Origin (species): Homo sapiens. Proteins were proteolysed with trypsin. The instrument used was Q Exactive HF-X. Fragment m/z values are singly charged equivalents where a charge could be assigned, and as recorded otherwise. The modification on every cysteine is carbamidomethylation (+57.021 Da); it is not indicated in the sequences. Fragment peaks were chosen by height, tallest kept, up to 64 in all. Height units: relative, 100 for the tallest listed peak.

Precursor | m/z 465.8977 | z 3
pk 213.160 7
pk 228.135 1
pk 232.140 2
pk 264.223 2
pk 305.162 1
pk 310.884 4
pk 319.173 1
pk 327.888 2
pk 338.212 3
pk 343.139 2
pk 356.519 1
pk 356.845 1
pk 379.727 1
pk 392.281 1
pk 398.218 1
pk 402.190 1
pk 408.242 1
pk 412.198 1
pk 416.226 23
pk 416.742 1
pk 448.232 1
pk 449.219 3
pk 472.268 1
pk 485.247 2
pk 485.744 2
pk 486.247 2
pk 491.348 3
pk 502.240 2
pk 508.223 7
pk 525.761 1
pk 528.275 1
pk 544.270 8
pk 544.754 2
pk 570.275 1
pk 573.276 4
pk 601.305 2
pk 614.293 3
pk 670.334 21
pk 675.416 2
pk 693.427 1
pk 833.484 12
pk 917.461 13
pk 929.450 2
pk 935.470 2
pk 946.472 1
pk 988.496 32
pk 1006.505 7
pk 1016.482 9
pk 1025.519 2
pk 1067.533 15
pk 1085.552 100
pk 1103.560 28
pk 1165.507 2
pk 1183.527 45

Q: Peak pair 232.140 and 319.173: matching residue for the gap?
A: The spacing comes out at 87.033. That corresponds to serine (S), residue mass 87.032.

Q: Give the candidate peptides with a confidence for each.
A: VLPAFRES[+79.9663]PSGR
Probability: 0.99

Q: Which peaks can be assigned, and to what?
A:
y2: 232.140
y3: 319.173
y4: 416.226
y8 2+: 508.223
y10: 1183.527
b2: 213.160
y4-H2O: 398.218
y5-H3PO4: 485.247
y6-H3PO4: 614.293
y8-H3PO4: 917.461
y9-H3PO4: 988.496
y10-H3PO4: 1085.552
y10-H2O: 1165.507
internal PAFR: 472.268

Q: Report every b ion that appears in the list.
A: b2.

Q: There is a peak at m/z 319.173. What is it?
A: The ion y3 gives the peak at m/z 319.173; it corresponds to the last 3 residues (SGR), charge 1+.

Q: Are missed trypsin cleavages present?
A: n = 1; after R6.